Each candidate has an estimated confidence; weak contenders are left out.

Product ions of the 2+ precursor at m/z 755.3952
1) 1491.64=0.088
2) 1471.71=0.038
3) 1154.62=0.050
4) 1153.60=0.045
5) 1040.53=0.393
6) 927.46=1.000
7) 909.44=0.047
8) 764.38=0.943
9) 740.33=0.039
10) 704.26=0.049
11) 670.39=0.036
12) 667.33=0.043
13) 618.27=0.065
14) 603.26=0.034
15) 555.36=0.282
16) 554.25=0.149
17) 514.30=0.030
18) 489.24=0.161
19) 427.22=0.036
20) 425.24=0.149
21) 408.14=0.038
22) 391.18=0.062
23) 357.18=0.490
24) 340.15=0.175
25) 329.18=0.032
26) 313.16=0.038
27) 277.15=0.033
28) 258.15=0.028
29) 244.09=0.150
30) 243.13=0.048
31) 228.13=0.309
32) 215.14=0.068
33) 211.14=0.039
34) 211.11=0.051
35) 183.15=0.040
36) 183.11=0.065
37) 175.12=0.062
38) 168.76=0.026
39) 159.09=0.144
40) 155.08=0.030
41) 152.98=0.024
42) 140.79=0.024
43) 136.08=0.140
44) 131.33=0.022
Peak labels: Imm-Y 136.08; PL-28 internal 183.15; b2-17 211.11; PL internal 211.14; EI-28 internal 215.14; b2 228.13; EI internal 243.13; NE internal 244.09; y2-18 258.15; LY internal 277.15; a3 329.18; b3-17 340.15; b3 357.18; y3 391.18; PLYD internal 489.24; y4 554.25; PLYDE internal 618.27; y5 667.33; y6 764.38; y7-18 909.44; y8 1040.53
Assignment: LNEILYPLYDEK, near certain
Precursor error: -0.3 ppm; Backbone bonds with an ion: 7 of 11; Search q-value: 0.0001

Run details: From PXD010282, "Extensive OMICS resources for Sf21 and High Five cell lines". Species listed for the study: Spodoptera frugiperda and Trichoplusia ni. Conditions of this sample: strain: High Five; material: cells; extract: tryptic peptides, high pH reversed-phase prefractionated; method: MaxQuant Andromeda peak list, HCD FTMS. Proteins were cut into peptides with trypsin. Where isotope peaks gave a fragment's charge, it was converted to its singly charged m/z.